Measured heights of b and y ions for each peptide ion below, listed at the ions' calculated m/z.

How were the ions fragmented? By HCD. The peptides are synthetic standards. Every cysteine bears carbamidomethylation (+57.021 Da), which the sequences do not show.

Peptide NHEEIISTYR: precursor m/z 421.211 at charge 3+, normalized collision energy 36
175.119; 40 [y1]
252.109; 63 [b2]
338.182; 14 [y2]
381.152; 41 [b3]
439.230; 17 [y3]
510.194; 76 [b4]
526.262; 100 [y4]
623.278; 17 [b5]
639.346; 13 [y5]

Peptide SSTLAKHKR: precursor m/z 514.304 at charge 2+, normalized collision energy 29
175.119; 100 [y1]
276.119; 28 [b3]
303.214; 15 [y2]
376.748; 19 [y6++]
389.203; 16 [b4]
427.272; 71 [y7++]
440.273; 50 [y3]
470.788; 59 [y8++]
568.368; 63 [y4]
639.405; 98 [y5]
752.489; 19 [y6]

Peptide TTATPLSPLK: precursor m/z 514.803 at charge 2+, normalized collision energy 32
147.113; 10 [y1]
203.103; 39 [b2]
260.197; 3 [y2]
274.140; 9 [b3]
327.713; 17 [y6++]
357.250; 37 [y3]
375.187; 7 [b4]
378.237; 4 [y7++]
444.282; 17 [y4]
557.366; 5 [y5]
654.419; 100 [y6]
755.466; 34 [y7]
826.503; 71 [y8]
927.551; 5 [y9]

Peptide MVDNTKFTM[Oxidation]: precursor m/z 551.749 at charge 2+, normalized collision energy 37
166.053; 100 [y1]
231.116; 30 [b2]
267.101; 31 [y2]
346.143; 9 [b3]
414.169; 12 [y3]
542.264; 29 [y4]
643.312; 19 [y5]
689.329; 8 [b6]
757.355; 15 [y6]
872.382; 40 [y7]
971.450; 7 [y8]

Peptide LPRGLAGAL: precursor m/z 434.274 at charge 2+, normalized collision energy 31
132.102; 89 [y1]
203.139; 24 [y2]
211.144; 2 [b2]
260.160; 2 [y3]
333.208; 3 [b7++]
367.245; 6 [b3]
424.267; 5 [b4]
537.351; 9 [b5]
608.388; 20 [b6]
657.404; 4 [y7]
665.409; 97 [b7]
736.446; 100 [b8]
754.457; 31 [y8]

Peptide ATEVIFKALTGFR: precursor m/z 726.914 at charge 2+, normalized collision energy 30
173.092; 17 [b2]
175.119; 10 [y1]
302.135; 62 [b3]
379.209; 14 [y3]
401.203; 66 [b4]
480.257; 14 [y4]
514.287; 21 [b5]
526.816; 21 [y9++]
576.350; 28 [y10++]
593.341; 17 [y5]
640.872; 21 [y11++]
664.378; 55 [y6]
691.396; 14 [y12++]
792.473; 48 [y7]
939.541; 100 [y8]
1052.625; 66 [y9]
1151.693; 14 [y10]

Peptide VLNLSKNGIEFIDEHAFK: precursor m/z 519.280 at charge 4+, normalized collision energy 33
147.113; 33 [y1]
183.113; 20 [y3++]
213.160; 48 [b2]
294.181; 21 [y2]
316.164; 4 [y5++]
327.203; 15 [b3]
365.218; 17 [y3]
373.677; 8 [y6++]
430.219; 16 [y7++]
502.277; 27 [y4]
503.753; 13 [y8++]
545.611; 6 [y14+++]
568.275; 6 [y9++]
583.305; 7 [y15+++]
621.320; 5 [y16+++]
631.320; 23 [y5]
722.396; 8 [b13++]
746.347; 100 [y6]
774.396; 7 [y13++]
817.912; 25 [y14++]
826.478; 11 [b8]
859.431; 51 [y7]
874.454; 9 [y15++]
931.476; 6 [y16++]
1006.499; 40 [y8]
1135.542; 28 [y9]
1305.647; 5 [y11]
1419.690; 7 [y12]

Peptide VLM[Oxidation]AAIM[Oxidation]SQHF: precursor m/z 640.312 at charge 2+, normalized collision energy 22
213.160; 23 [b2]
303.145; 7 [y2]
360.195; 33 [b3]
431.232; 15 [b4]
502.269; 26 [b5]
518.236; 15 [y4]
534.236; 100 [y9++]
557.773; 6 [b10++]
590.778; 32 [y10++]
615.353; 12 [b6]
665.271; 27 [y5]
762.389; 7 [b7]
778.355; 34 [y6]
849.392; 27 [y7]
920.429; 40 [y8]
977.479; 1 [b9]
1067.465; 24 [y9]

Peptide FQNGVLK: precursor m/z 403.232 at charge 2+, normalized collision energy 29
147.113; 46 [y1]
260.197; 63 [y2]
276.134; 32 [b2]
329.698; 2 [y6++]
359.265; 4 [y3]
390.177; 2 [b3]
416.287; 22 [y4]
447.199; 4 [b4]
530.330; 100 [y5]
546.267; 2 [b5]
658.388; 41 [y6]

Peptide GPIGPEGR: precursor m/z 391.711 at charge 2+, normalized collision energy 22
155.081; 43 [b2]
229.622; 3 [y4++]
232.140; 3 [y2]
268.166; 14 [b3]
314.674; 4 [y6++]
325.187; 11 [b4]
363.201; 11 [y7++]
458.236; 32 [y4]
515.257; 100 [y5]
628.341; 32 [y6]

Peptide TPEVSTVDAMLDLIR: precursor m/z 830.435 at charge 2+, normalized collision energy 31
175.119; 6 [y1]
199.108; 25 [b2]
288.203; 3 [y2]
328.150; 64 [b3]
401.287; 14 [y3]
427.219; 35 [b4]
514.251; 11 [b5]
516.314; 7 [y4]
615.298; 3 [b6]
629.398; 8 [y5]
714.367; 3 [b7]
760.439; 9 [y6]
779.911; 20 [y14++]
829.394; 4 [b8]
831.476; 25 [y7]
900.431; 2 [b9]
946.503; 51 [y8]
1045.571; 30 [y9]
1146.619; 36 [y10]
1233.651; 100 [y11]
1332.719; 24 [y12]
1461.762; 14 [y13]

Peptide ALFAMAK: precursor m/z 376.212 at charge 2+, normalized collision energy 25
147.113; 5 [y1]
185.128; 21 [b2]
218.150; 14 [y2]
284.152; 6 [y5++]
332.197; 2 [b3]
340.694; 3 [y6++]
349.190; 15 [y3]
420.228; 23 [y4]
567.296; 100 [y5]
680.380; 6 [y6]

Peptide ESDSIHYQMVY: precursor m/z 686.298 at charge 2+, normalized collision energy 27
182.081; 73 [y1]
217.082; 6 [b2]
281.150; 29 [y2]
480.707; 26 [b8++]
532.225; 9 [b5]
546.227; 19 [b9++]
595.761; 11 [b10++]
669.284; 9 [b6]
832.347; 12 [b7]
840.371; 5 [y6]
960.406; 53 [b8]
1091.446; 100 [b9]
1190.515; 46 [b10]

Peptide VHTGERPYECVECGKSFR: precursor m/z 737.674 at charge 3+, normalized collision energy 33
175.119; 22 [y1]
237.135; 50 [b2]
338.182; 3 [b3]
377.687; 3 [y6++]
409.219; 4 [y3]
594.336; 6 [y5]
615.272; 4 [b10++]
729.328; 6 [b12++]
754.366; 16 [y6]
766.337; 4 [y12++]
844.388; 5 [y13++]
883.409; 13 [y7]
937.420; 24 [y15++]
987.943; 100 [y16++]
1056.473; 5 [y17++]
1142.508; 4 [y9]
1531.667; 8 [y12]